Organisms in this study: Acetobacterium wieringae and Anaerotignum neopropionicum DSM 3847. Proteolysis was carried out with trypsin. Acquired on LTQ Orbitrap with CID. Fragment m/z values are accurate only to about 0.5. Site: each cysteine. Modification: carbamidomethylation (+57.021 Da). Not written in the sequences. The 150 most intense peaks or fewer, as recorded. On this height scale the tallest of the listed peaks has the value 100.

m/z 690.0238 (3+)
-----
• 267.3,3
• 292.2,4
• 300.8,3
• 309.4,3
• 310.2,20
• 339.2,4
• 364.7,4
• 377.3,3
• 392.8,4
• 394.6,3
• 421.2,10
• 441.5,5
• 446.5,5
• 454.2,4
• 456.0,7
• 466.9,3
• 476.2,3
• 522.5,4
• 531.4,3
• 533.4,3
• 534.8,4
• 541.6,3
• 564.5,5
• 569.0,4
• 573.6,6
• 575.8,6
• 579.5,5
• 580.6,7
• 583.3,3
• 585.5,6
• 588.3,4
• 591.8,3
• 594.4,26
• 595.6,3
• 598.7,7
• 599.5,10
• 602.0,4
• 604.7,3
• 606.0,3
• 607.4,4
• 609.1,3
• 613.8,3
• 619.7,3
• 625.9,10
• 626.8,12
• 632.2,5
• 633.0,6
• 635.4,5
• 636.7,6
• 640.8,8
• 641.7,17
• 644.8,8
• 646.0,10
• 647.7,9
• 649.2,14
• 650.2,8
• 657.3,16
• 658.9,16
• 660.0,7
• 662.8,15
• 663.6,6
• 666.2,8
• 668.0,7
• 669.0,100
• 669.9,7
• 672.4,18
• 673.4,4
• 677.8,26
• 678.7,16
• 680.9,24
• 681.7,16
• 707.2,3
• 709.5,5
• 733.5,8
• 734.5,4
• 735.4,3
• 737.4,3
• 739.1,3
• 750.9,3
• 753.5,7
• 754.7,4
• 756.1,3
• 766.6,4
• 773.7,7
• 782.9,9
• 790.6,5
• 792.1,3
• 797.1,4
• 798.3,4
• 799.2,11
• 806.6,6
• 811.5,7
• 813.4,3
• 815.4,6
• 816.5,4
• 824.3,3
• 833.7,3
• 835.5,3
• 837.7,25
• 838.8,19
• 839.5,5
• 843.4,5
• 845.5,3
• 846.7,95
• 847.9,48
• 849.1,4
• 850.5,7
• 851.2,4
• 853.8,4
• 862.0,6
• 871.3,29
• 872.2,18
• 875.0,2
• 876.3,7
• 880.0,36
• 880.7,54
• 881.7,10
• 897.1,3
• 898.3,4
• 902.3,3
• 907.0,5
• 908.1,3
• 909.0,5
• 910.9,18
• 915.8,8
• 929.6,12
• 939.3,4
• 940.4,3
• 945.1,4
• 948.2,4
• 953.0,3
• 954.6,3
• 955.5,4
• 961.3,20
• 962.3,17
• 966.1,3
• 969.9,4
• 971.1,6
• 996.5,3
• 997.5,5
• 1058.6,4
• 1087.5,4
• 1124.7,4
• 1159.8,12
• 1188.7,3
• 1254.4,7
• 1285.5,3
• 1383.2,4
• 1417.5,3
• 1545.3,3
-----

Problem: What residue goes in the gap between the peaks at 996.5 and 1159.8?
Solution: The peaks are 163.3 apart, matching tyrosine (Y) with residue mass 163.1.

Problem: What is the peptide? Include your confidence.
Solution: M(+15.99)TKPLKGHYDKNSIEYK 99%

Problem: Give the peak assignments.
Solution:
846.7 → y14++
880.0 → b15++
871.3 → b15-H2O++ or b15-NH3++
677.8 → y11++
594.4 → b10++
837.7 → y14-H2O++
310.2 → y2+
961.3 → y16++ or b16++
910.9 → y15++
649.2 → y10++ or b11-H2O++
1159.8 → y9+
421.2 → y3-H2O+
753.5 → y6+
754.7 → y6+ isotope
996.5 → y8+

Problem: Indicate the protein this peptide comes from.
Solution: Large ribosomal subunit protein uL3 (rplC, A0A1F2PKG9, Acetobacterium wieringae), residues 61 to 77.